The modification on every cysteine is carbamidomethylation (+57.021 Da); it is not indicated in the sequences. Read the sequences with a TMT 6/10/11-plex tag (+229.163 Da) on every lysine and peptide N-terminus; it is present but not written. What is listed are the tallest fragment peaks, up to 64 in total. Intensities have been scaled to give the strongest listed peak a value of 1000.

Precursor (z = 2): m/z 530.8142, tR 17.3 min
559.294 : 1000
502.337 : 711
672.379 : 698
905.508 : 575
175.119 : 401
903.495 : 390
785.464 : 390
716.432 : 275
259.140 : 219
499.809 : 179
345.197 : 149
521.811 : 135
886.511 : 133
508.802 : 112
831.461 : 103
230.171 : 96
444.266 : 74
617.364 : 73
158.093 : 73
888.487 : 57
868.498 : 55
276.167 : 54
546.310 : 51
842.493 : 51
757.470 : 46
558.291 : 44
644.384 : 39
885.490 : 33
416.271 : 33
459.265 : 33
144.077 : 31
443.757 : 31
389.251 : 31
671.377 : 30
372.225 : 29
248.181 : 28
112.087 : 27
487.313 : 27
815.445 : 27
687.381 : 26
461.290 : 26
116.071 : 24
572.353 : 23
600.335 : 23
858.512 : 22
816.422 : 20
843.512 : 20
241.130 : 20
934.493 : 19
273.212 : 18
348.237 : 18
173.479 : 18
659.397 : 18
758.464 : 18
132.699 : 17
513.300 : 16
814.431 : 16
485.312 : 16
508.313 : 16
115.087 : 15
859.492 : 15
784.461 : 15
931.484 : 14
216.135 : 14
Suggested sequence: DVDLITR, probability 98%
Chemical formula: C43[13C]4H82N11[15N]O15; Theoretical neutral mass: 1059.6127 Da; Precursor error: +1.1 ppm; Share of listed intensity explained: 68%; Order not fixed by the main ion series: none
Ions assigned:
112.09 immonium R-NH3
158.09 y1-NH3
175.12 y1
230.17 tag ion
259.14 y2-NH3
276.17 y2
345.20 b1
372.23 y3-NH3
389.25 y3
416.27 a2
444.27 b2
485.31 y4-NH3
502.34 y4
521.81 precursor-H2O 2+
559.29 b3
600.34 y5-NH3
617.36 y5
644.38 a4
672.38 b4
716.43 y6
757.47 a5
785.46 b5
858.51 a6
868.50 b6-H2O
886.51 b6

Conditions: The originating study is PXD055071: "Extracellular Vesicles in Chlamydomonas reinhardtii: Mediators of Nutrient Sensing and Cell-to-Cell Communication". The specimen is from Chlamydomonas reinhardtii. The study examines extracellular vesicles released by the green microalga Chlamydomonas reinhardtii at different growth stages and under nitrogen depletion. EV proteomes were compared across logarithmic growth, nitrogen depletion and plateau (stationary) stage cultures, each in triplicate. Sample conditions: material: extracellular vesicles from culture medium. Proteins were subjected to digestion with trypsin. Instrument used: Orbitrap Fusion. Fragmentation used: HCD.